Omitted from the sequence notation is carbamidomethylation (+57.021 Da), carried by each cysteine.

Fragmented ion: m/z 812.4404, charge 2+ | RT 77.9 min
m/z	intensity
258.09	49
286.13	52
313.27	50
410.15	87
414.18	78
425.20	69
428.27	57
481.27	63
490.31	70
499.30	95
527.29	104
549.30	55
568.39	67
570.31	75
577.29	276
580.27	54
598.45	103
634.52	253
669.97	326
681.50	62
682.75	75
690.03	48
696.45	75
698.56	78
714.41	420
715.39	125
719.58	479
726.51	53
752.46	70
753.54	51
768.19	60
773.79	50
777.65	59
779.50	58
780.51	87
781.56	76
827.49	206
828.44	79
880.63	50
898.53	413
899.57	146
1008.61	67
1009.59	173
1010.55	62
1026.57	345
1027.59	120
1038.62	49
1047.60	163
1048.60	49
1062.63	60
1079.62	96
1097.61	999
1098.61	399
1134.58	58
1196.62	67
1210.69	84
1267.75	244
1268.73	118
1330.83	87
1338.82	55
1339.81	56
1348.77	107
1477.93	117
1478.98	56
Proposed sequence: ADVAGIAQALHSTIEK
Reliability: firm
Modified residues: none
Molecular formula: C70H118N20O24
Precursor error: +2.1 ppm
Explained intensity: 85%
Cleavages seen: 13 of 15
Protein's organism: Mesomycoplasma hyopneumoniae
Order not shown by the fragments: A1-D2, T13-I14
Peak assignments: 1097.61 -> y10 | 719.58 -> y14++ | 714.41 -> y6 | 898.53 -> y8 | 1098.61 -> y10 M+1 | 1026.57 -> y9 | 669.97 -> y13++ | 577.29 -> y5 | 634.52 -> y12++ | 1267.75 -> y12 | 827.49 -> y7 | 1009.59 -> y9-NH3 | 1047.60 -> b11 | 899.57 -> y8 M+1 | 715.39 -> y6 M+1 | 1027.59 -> y9 M+1 | 1268.73 -> y12 M+1 | 1477.93 -> b15 | 1348.77 -> b14 | 527.29 -> b6 | 598.45 -> b7 | 1079.62 -> y10-H2O | 499.30 -> a6 | 1330.83 -> b14-H2O | 780.51 -> b9-NH3 | 1210.69 -> y11 | 828.44 -> y7 M+1 | 414.18 -> b5 | 696.45 -> y6-H2O | 570.31 -> a7 | 490.31 -> y4 | 1008.61 -> y9-H2O | 1010.55 -> y9-NH3 M+1 | 1134.58 -> b12 | 779.50 -> b9-H2O | 1339.81 -> y13 M+1 | 1478.98 -> b15 M+1 | 1338.82 -> y13 | 549.30 -> y10++ | 580.27 -> b7-H2O | 726.51 -> b8 | 286.13 -> b3 | 880.63 -> y8-H2O | 1048.60 -> b11 M+1

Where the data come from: Species in the dataset: Mesomycoplasma hyopneumoniae 232 and Mycoplasma feriruminatoris. Sample details: strain: 232; material: cells; medium: Hayflick medium without glucose with 0.5% sodium pyruvate; time: 48 h growth. The proteins had been digested by trypsin. Tandem mass spectra were obtained on LTQ Orbitrap Velos by means of CID fragmentation. Fragment masses are of low resolution, good to about 0.5 m/z.